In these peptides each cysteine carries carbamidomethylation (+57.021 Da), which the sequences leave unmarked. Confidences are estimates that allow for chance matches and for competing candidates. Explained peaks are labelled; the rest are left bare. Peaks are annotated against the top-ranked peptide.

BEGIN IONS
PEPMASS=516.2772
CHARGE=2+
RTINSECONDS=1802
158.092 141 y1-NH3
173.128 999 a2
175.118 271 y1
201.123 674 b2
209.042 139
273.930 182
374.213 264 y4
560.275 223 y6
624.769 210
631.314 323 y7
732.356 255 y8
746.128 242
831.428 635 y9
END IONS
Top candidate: TVVTAADAAGR 0.99
Elemental formula: C42H74N14O16
Theoretical neutral mass: 1030.5407 Da
Mass error: -0.8 ppm
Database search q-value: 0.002
Measured neutral mass: 1030.540 Da
Residues the ladder does not order: T1-V2, A6-D7, A8-G10

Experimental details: Proteins were digested with trypsin. Mass spectrometer: Q Exactive.